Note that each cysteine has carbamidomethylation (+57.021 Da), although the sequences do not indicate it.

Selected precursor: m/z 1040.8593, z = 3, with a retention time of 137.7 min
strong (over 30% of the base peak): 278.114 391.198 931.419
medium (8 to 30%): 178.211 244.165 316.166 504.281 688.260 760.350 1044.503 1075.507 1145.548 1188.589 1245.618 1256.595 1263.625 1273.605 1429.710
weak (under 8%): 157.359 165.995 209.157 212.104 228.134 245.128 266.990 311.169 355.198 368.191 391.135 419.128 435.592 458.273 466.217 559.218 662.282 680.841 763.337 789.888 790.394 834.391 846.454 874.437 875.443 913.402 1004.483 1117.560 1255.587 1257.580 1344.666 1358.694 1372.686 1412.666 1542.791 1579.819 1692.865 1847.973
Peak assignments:
internal NI 228.134
y2 244.165
internal FP 245.128
b2 278.114
internal PFA 316.166
y3-H2O 355.198
b3 391.198
y8²⁺ 466.217
b4 504.281
internal PATCE 559.218
y5 662.282
b11²⁺ 680.841
internal PATCEE 688.260
internal PEKEEF 760.350
y6 763.337
b13²⁺ 789.888
b13²⁺ iso1 790.394
y8-H2O 913.402
y8 931.419
y9 1044.503
y10 1145.548
b10-H2O 1245.618
y11-H2O 1255.587
y11-NH3 1256.595
b10 1263.625
y11 1273.605
y12 1372.686
y13-NH3 1412.666
y13 1429.710
y14 1542.791
b16 1847.973
Sequence: YNILPEKEEFPFALGVQTLPATCEEPK
Probability correct: 0.99
Modifications: only the fixed ones | Calculated monoisotopic mass: 3119.5525 Da | Backbone bonds with an ion: 15 of 26 | Species: Macaca mulatta | Measured neutral mass: 3119.556 Da

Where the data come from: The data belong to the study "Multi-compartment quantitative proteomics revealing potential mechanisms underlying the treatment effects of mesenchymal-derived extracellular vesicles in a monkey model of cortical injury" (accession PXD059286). The biological material was derived from Macaca mulatta. High Select depletion of abundant plasma proteins, detergent-cocktail extraction, precipitation and on-pellet trypsin digestion (SEPOD); nano-LC on 65 cm CSH C18 column, 180 min gradient, Orbitrap Fusion Lumos DDA, 240k MS1, HCD MS2 in Orbitrap. For digestion, trypsin was used. Fragment spectra were generated by HCD and measured on Orbitrap Fusion Lumos.